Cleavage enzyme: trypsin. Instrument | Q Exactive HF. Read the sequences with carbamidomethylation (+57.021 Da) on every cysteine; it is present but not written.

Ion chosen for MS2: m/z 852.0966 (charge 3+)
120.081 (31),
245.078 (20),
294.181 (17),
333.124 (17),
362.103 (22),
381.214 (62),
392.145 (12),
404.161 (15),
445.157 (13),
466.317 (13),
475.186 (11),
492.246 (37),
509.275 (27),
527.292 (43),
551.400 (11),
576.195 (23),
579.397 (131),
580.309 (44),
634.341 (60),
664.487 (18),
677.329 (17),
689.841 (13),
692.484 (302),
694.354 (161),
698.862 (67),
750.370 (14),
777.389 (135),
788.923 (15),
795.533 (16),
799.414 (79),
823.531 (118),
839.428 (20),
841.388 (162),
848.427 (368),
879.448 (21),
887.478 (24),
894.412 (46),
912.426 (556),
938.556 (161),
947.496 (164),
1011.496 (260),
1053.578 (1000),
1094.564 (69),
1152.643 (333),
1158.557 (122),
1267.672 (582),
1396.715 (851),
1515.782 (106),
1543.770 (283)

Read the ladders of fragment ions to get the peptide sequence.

Precursor record: m/z 852.0966 | charge 3+ | neutral mass 2553.268 Da.

y ladder as read from the C-terminus, with water plus a proton (19.018) as the base:
y2 294.181: +275.163 = a gap consistent with F + K
y3 381.214: +87.033 = S
y4 509.275: +128.061 = Q
y5 580.309: +71.034 = A
y6 694.354: +114.045 = N
y7 841.388: +147.034 = M(+15.99)
y8 912.426: +71.038 = A
y9 1011.496: +99.070 = V
y10 1158.557: +147.061 = F
MH+ minus the last y ion: 1395.72 = a gap (residues unknown)

b ladder, starting at 1.007 for a proton, read from the N-terminus:
b? 466.317: +465.310 = a gap (residues unknown)
b? 579.397: +113.080 = L/I
b? 692.484: +113.087 = L/I
b? 823.531: +131.047 = M
b? 938.556: +115.025 = D
b? 1053.578: +115.022 = D
b? 1152.643: +99.065 = V
b? 1267.672: +115.029 = D
b? 1396.715: +129.043 = E
b? 1543.770: +147.055 = F

These singly charged ions give only part of the sequence: [465.310]LLMDDVDEFVAM(+15.99)NAQS[275.163]. L is written for L/I.

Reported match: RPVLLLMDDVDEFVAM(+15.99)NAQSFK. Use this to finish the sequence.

RPVL weighs 465.306, for the gap of 465.310.
FK weighs 275.163, for the gap of 275.163.
The peptide's calculated mass is 2553.261 Da.

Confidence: confident
Peak annotations:
120.081 → immonium F
245.078 → internal-DE
294.181 → y2
333.124 → internal-AM(+15.99)N
362.103 → internal-MDD
381.214 → y3
392.145 → internal-DEF
404.161 → internal-AM(+15.99)NA
445.157 → internal-DDVD
466.317 → b4
475.186 → internal-LMDD
492.246 → y4-NH3
509.275 → y4
527.292 → b9++
551.400 → a5
579.397 → b5
580.309 → y5
634.341 → b11++
664.487 → a6
677.329 → y6-NH3
692.484 → b6
694.354 → y6
698.862 → b12++
777.389 → y7-CH4SO
795.533 → a7
823.531 → b7
841.388 → y7
848.427 → y8-CH4SO
894.412 → y8-H2O
912.426 → y8
938.556 → b8
947.496 → y9-CH4SO
1011.496 → y9
1053.578 → b9
1094.564 → y10-CH4SO
1152.643 → b10
1158.557 → y10
1267.672 → b11
1396.715 → b12
1515.782 → a13
1543.770 → b13